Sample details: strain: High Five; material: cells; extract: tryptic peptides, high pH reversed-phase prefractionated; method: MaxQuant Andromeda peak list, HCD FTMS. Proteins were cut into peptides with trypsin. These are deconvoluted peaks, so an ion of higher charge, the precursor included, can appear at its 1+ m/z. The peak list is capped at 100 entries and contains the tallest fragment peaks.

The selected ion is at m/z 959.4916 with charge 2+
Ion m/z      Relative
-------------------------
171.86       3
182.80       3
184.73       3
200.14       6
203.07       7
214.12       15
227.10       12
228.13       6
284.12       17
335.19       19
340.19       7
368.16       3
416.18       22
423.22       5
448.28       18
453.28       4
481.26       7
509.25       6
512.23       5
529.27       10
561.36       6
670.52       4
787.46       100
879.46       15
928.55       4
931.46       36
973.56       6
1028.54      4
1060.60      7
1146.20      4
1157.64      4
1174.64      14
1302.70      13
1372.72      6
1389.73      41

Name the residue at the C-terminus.
Lysine [K].

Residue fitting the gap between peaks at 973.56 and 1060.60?
Observed difference: 87.04. Matching residue: serine (S). Residue mass: 87.03.

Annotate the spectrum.
787.46 [y7], 1389.73 [y13], 416.18 [b4], 335.19 [y3], 448.28 [y4], 284.12 [b3-H2O], 214.12 [VN internal], 1174.64 [y11], 1302.70 [y12], 227.10 [PE internal], 529.27 [b5], 340.19 [PEI internal], 1060.60 [y10], 203.07 [b2], 200.14 [NI-CO internal], 228.13 [NI internal], 973.56 [y9], 561.36 [y5], 512.23 [b5-NH3], 453.28 [PEII internal]

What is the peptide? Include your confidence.
1. DSVNISQNSSVPEIISTK, firm, 99%